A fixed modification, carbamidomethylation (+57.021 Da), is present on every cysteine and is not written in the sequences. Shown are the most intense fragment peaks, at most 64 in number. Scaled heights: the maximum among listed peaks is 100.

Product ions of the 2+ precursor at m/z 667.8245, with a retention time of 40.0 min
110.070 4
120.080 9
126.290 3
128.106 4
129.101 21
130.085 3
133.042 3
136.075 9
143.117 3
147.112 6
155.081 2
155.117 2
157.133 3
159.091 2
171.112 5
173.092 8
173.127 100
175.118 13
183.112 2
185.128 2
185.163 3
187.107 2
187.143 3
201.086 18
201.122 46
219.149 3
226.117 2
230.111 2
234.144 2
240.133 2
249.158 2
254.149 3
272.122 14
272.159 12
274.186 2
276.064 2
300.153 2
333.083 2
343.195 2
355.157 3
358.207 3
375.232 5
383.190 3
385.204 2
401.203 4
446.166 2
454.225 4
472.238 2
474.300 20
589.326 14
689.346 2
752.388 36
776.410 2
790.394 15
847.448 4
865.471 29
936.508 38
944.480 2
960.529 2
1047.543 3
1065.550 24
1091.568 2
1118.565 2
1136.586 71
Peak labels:
ion	m/z
y1 +R	175.118
y6	790.394
b2 +LG	171.112
b4 +CD	446.166
a2	143.117
immonium F	120.080
immonium C(cam)	133.042
immonium W	159.091
Candidate peptides:
- LGCDVPWAFNR, probability 0.90
Modified residues: only the fixed ones
Elemental formula: C60H87N17O16S
Share of listed intensity explained: 8%
Bond coverage: 4 of 10
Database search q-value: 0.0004
Residues the ladder does not order: L1-G2, C3-D4, P6-N10

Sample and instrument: Proteolytic enzyme: trypsin. Acquisition: HCD on Orbitrap Exploris 480.